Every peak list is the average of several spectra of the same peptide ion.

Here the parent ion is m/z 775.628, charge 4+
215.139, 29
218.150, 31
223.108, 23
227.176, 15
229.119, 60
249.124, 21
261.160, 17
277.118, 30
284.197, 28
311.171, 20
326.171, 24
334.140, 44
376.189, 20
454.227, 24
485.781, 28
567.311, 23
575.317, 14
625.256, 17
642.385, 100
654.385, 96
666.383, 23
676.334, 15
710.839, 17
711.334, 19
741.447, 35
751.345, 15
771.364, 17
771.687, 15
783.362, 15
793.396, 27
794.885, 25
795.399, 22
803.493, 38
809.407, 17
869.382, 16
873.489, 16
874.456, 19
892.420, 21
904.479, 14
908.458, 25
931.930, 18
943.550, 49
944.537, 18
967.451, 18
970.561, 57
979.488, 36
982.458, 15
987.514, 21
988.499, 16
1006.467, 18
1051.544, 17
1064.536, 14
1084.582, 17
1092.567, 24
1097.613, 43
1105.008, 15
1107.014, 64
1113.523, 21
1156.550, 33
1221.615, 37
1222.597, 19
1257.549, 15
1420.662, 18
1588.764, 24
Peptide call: DLFEGLLVSDLDGHPAPGVAESW[Trp->Kynurenin]DNKDAK
Confidence: 90%
Modified residues: oxidation to kynurenine on W23 | Elemental formula: C136H207N35O48 | Intensity explained: 30% | Bond coverage: 9 of 28 | Protein: Periplasmic oligopeptide-binding protein OppA (oppA, P23843) | Order not fixed by the main ion series: D1-L2, E4-L7, S9-H14, P15-A16, P17-E21, S22-D24, N25-D27, A28-K29
Ion assignments:
215.139, 29 = none
218.150, 31 = y2
223.108, 23 = none
227.176, 15 = none
229.119, 60 = b2
249.124, 21 = none
261.160, 17 = none
277.118, 30 = none
284.197, 28 = GLL internal
311.171, 20 = none
326.171, 24 = none
334.140, 44 = FEG internal
376.189, 20 = b3
454.227, 24 = PGVAE internal
485.781, 28 = none
567.311, 23 = none
575.317, 14 = y5
625.256, 17 = none
642.385, 100 = none
654.385, 96 = none
666.383, 23 = none
676.334, 15 = none
710.839, 17 = y13++
711.334, 19 = y13++ M+1
741.447, 35 = none
751.345, 15 = none
771.364, 17 = y22+++
771.687, 15 = y22+++ M+1
783.362, 15 = none
793.396, 27 = none
794.885, 25 = y15++
795.399, 22 = y15++ M+1
803.493, 38 = none
809.407, 17 = none
869.382, 16 = none
873.489, 16 = none
874.456, 19 = none
892.420, 21 = none
904.479, 14 = none
908.458, 25 = b18-H2O++
931.930, 18 = none
943.550, 49 = none
944.537, 18 = none
967.451, 18 = y8
970.561, 57 = none
979.488, 36 = none
982.458, 15 = none
987.514, 21 = none
988.499, 16 = none
1006.467, 18 = none
1051.544, 17 = none
1064.536, 14 = none
1084.582, 17 = none
1092.567, 24 = none
1097.613, 43 = none
1105.008, 15 = none
1107.014, 64 = y21++
1113.523, 21 = none
1156.550, 33 = y22++
1221.615, 37 = none
1222.597, 19 = none
1257.549, 15 = none
1420.662, 18 = y13
1588.764, 24 = y15

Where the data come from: Organism of origin: Escherichia coli. Spectra were acquired by HCD fragmentation.